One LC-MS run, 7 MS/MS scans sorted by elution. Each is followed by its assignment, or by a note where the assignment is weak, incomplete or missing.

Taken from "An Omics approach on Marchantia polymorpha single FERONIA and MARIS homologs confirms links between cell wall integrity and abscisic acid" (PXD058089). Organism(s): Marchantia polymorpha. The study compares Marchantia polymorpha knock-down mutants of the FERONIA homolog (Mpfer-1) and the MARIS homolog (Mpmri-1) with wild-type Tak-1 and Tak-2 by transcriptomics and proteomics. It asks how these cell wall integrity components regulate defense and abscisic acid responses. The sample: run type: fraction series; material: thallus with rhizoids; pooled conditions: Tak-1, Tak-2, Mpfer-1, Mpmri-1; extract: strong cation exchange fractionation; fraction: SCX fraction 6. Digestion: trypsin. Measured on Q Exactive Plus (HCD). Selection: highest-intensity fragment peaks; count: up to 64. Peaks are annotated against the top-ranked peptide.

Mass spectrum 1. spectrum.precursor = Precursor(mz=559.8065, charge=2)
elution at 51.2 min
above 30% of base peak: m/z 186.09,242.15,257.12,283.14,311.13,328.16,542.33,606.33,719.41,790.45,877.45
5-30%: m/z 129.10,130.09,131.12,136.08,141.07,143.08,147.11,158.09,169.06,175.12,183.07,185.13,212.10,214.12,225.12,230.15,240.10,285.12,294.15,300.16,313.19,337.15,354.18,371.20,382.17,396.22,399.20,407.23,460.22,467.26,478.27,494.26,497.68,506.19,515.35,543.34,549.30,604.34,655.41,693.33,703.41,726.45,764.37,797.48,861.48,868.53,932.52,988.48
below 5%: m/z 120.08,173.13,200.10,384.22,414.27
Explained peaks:
ion	m/z
y(1)-H2O	129.10
y(1)-NH3	130.09
internal-AA	143.08
y(1)	147.11
a(2)	158.09
b(2)-NH3	169.06
internal-AI	185.13
b(2)	186.09
internal-GAA	200.10
internal-AAA	214.12
y(2)-CH4SO	230.15
b(3)-NH3	240.10
internal-AIG	242.15
b(3)	257.12
y(2)	294.15
a(4)	300.16
b(4)-NH3	311.13
internal-AAIG	313.19
b(4)	328.16
a(5)	371.20
b(5)-NH3	382.17
b(5)	399.20
y(3)	407.23
y(4)-CH4SO	414.27
y(4)	478.27
y(6)-CH4SO	542.33
y(5)	549.30
y(6)	606.33
y(7)-CH4SO	655.41
y(7)	719.41
y(8)-CH4SO	726.45
y(8)	790.45
y(9)-CH4SO	797.48
y(9)	861.48
y(10)	932.52
Leading candidate: ANAAAIGAALM[Oxidation]K picked at isotope +1 (99%)

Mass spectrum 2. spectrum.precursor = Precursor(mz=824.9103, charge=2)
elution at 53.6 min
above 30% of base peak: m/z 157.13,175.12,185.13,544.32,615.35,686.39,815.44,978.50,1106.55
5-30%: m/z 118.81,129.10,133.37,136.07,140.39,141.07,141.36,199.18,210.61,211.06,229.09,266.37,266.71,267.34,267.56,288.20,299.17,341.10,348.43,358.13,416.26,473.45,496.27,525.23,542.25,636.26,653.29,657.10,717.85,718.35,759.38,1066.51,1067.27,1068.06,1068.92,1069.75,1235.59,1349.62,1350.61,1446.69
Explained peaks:
ion	m/z
imm(Y)	136.07
a(2)	157.13
y(1)	175.12
b(2)	185.13
internal-NN	229.09
y(2)	288.20
b(3)	299.17
internal-NNE	358.13
y(3)	416.26
b(5)-NH3	525.23
b(5)	542.25
y(4)	544.32
y(5)	615.35
b(6)-NH3	653.29
y(6)	686.39
y(7)	815.44
y(8)	978.50
y(9)	1106.55
y(10)	1235.59
y(11)	1349.62
Leading candidate: ALNNEQYEAAQQLR picked at isotope +1 (99%)

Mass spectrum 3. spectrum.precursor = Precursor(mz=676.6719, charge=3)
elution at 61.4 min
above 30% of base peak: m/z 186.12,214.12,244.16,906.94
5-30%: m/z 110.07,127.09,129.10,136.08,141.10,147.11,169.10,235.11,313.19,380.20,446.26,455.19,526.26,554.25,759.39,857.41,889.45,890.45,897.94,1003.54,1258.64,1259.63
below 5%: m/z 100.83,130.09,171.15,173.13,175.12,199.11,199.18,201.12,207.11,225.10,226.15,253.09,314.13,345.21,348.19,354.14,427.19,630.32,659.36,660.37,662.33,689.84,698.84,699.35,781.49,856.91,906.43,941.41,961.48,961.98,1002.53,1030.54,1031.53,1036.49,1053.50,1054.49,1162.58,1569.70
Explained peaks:
ion	m/z
imm(H)	110.07
y(1)-H2O	129.10
y(1)-NH3	130.09
y(1)	147.11
internal-VT-CO	173.13
a(2)	186.12
internal-PT	199.11
internal-VT	201.12
b(2)	214.12
internal-DH-CO	225.10
y(2)-H2O	226.15
y(2)	244.16
internal-DH	253.09
b(3)	313.19
internal-PTD	314.13
y(3)	345.21
internal-TDH	354.14
y(7)++	380.20
y(4)	446.26
internal-TTDH	455.19
y(6)	662.33
y(13)-NH3++	689.84
y(7)	759.39
y(16)++	856.91
y(16)++ isotope	857.41
y(10)	1030.54
y(12)	1258.64
y(12) isotope	1259.63
Leading candidate: NVVTTDHPMASLPTDTTPK picked at isotope +3 (99%)

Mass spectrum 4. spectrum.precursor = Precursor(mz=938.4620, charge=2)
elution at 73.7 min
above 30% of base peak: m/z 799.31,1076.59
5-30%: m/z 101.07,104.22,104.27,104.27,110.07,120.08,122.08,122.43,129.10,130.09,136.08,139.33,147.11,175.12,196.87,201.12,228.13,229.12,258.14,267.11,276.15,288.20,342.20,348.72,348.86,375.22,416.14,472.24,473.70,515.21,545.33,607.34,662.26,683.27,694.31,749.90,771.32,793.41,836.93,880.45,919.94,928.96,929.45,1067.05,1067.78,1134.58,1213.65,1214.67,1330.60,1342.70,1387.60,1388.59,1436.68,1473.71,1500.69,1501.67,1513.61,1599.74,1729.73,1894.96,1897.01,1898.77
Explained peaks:
ion	m/z
imm(H)	110.07
y(1)-H2O	129.10
y(1)-NH3	130.09
imm(Y)	136.08
y(1)	147.11
internal-VE-CO	201.12
internal-VE	229.12
y(2)-H2O	258.14
internal-EH	267.11
y(2)	276.15
internal-LVE	342.20
y(3)	375.22
b(5)-H2O	416.14
b(6)-H2O	515.21
y(5)	545.33
y(11)++	607.34
b(7)	662.26
b(14)++	694.31
y(14)++	749.90
a(8)	771.32
y(15)++	793.41
b(8)	799.31
y(16)++	836.93
y(17)++	880.45
p-H2O++	928.96
p-NH3++	929.45
y(10)	1076.59
y(11)	1213.65
b(13)	1330.60
y(12)	1342.70
b(14)	1387.60
b(15)	1500.69
b(16)	1599.74
Leading candidate: DSSSGVEHPGTYLGLVEK picked at isotope +1 (99%)

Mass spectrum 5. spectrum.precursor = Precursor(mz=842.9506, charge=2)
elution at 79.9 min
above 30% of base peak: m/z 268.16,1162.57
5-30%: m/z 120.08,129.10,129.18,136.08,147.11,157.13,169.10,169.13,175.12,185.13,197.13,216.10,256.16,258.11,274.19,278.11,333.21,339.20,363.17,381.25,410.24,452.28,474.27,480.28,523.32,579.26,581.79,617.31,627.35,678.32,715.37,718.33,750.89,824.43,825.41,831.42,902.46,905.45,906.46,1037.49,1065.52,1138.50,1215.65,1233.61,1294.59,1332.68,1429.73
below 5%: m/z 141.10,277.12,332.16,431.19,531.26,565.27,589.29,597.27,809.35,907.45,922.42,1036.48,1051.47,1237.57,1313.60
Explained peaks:
ion	m/z
imm(Y)	136.08
internal-AP-CO	141.10
a(2)	157.13
internal-AP	169.10
internal-PV-CO	169.13
y(1)	175.12
b(2)	185.13
internal-PV	197.13
b(3)	256.16
internal-APV	268.16
y(2)	274.19
internal-APY	332.16
internal-AAPV	339.20
b(5)	452.28
y(4)	474.27
b(6)	523.32
y(10)++	581.79
y(5)	589.29
y(11)++	617.31
y(13)++	715.37
y(6)	718.33
y(14)++	750.89
y(7)	831.42
y(8)	902.46
y(9)	1065.52
y(10)	1162.57
y(11)	1233.61
y(12)	1332.68
y(13)	1429.73
Leading candidate: IAAPVAPYALEDAEVR (99%)

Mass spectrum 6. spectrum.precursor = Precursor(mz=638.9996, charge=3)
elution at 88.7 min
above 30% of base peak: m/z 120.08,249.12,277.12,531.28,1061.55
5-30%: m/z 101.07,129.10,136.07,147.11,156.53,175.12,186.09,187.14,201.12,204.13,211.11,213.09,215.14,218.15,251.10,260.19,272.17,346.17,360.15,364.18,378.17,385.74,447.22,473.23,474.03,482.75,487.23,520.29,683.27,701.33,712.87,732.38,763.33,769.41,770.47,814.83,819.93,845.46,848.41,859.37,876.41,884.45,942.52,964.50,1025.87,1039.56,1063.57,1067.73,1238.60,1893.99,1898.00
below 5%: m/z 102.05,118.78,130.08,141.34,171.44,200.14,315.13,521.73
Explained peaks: nothing assigned
Leading candidate: unassigned

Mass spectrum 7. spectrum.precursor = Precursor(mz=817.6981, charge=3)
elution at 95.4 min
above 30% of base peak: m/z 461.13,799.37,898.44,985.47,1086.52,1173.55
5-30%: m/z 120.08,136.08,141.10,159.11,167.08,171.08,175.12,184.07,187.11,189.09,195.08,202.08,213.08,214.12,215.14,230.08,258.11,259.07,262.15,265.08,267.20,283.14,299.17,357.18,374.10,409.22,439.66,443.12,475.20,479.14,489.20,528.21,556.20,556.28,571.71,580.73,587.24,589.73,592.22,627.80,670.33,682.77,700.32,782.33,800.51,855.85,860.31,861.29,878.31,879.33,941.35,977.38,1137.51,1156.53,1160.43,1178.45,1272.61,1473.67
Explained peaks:
ion	m/z
imm(F)	120.08
internal-SV-CO	159.11
internal-ST-H2O	171.08
y(1)	175.12
internal-NS-H2O	184.07
internal-SV	187.11
internal-ST	189.09
internal-NS	202.08
b(2)-CH4SO	213.08
internal-VN	214.12
internal-ND	230.08
b(2)-H2O	259.07
y(2)	262.15
b(3)-H2O	374.10
y(3)	409.22
b(4)-H2O	461.13
b(4)	479.14
y(4)	556.28
b(5)	592.22
y(11)-H2O++	627.80
y(5)	670.33
y(6)-NH3	782.33
y(6)	799.37
b(8)-H2O	860.31
b(8)-NH3	861.29
b(8)	878.31
y(7)	898.44
b(9)	977.38
y(8)	985.47
y(9)	1086.52
y(10)-NH3	1156.53
b(11)-H2O	1160.43
y(10)	1173.55
b(11)	1178.45
y(11)	1272.61
Leading candidate: EM[Oxidation]DSLGNDVNSVSTSVENFFSR picked at isotope +1 (99%)